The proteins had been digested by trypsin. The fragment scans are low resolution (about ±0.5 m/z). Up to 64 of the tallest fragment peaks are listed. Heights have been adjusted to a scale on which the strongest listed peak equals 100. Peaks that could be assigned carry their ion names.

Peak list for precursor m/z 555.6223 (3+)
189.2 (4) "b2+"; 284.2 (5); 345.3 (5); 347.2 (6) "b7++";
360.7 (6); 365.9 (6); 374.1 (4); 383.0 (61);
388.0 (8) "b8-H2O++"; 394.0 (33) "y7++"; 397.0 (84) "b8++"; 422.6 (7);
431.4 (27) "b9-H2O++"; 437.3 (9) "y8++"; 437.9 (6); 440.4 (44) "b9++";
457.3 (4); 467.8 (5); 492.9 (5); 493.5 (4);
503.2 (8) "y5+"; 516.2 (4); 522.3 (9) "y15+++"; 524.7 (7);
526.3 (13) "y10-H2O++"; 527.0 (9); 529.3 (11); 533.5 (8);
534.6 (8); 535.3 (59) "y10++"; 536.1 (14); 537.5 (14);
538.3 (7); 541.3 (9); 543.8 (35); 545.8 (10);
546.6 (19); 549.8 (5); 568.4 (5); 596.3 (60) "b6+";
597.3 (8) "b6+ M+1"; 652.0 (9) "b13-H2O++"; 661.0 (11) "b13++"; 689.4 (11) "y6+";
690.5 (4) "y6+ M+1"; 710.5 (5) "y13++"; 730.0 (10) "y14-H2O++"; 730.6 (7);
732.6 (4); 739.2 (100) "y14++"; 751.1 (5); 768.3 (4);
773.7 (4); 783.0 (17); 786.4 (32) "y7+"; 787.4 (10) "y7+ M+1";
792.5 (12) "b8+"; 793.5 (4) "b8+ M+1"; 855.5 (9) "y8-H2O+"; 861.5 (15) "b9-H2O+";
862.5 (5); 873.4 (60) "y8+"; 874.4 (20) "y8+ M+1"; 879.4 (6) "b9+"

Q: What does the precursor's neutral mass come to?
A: Result 1663.845 Da; calc: (m/z − 1.00728) × 3.

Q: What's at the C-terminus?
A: K (lysine).

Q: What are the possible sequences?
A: {"TSGGRHPVSPWGTPTK": "99%"}

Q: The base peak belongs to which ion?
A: At m/z 739.2 the ion is y14++, which denotes the last 14 residues (GGRHPVSPWGTPTK), charge 2+.